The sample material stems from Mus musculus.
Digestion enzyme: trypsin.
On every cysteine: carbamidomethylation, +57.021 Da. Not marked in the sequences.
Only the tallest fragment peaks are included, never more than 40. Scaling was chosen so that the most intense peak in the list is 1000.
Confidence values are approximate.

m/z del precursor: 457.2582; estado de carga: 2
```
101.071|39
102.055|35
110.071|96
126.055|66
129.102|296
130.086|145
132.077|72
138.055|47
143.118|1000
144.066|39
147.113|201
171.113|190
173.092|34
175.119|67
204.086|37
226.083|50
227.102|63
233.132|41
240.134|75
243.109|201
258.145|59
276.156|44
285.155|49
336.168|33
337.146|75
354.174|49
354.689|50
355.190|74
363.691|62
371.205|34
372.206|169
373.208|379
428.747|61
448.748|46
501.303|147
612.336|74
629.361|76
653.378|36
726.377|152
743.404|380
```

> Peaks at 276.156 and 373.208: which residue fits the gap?
Gap 97.052: proline (P), residue mass 97.053.

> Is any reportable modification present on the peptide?
The answer is no.

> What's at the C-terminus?
Lysine, symbol K.

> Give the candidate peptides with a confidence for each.
GLNQKPEK
Certainty: very strong, 99%

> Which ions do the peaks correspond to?
y1 at 147.113, y2 at 276.156, y3 at 373.208, y4 at 501.303, y5 at 629.361, y6 at 743.404, y6(2+) at 372.206, y7(2+) at 428.747, b2 at 171.113, b3 at 285.155, y1-H2O at 129.102, y1-NH3 at 130.086, y2-H2O at 258.145, y5-NH3 at 612.336, y6-NH3 at 726.377, y6-NH3(2+) at 363.691, a2 at 143.118, precursor-NH3(2+) at 448.748, int(PE) at 227.102, int(NQ) at 243.109, int(NQK) at 371.205, Imm-Q at 101.071, Imm-E at 102.055

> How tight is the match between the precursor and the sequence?
m/z (calc) = 457.2587; error = -1.1 ppm.

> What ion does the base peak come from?
The signal at m/z 143.118 is annotated a2: the first 2 residues (GL), charge 1+, minus CO.